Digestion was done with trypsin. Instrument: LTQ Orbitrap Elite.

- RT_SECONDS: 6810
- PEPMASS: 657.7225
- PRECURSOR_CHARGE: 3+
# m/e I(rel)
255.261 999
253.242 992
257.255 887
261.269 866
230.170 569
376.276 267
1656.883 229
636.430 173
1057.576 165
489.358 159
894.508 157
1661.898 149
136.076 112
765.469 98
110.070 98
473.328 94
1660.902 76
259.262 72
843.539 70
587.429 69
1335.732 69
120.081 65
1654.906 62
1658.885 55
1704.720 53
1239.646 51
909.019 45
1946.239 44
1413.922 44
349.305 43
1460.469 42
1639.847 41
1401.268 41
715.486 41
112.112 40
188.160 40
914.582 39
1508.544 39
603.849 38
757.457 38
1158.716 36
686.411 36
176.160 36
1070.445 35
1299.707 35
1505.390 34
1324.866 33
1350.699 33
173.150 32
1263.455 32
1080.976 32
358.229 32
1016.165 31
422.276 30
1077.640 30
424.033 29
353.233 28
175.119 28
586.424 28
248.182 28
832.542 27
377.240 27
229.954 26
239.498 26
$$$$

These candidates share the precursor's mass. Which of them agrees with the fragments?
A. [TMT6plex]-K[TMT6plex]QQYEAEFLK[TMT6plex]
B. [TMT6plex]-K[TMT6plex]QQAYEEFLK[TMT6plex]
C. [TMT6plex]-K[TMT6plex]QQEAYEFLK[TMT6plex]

Candidate B.

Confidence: very strong
Assignments:
y_1	376.28
y_2	489.36
y_3	636.43
y_4	765.47
y_5	894.51
y_6	1057.58
b_1	587.43
b_2	715.49
b_3	843.54
b_3^2	422.28
b_4	914.58
b_5	1077.64
b_6^2	603.85
b_7	1335.73
y_8-NH3	1239.65
imm F	120.08
imm Y	136.08
intact tag	230.17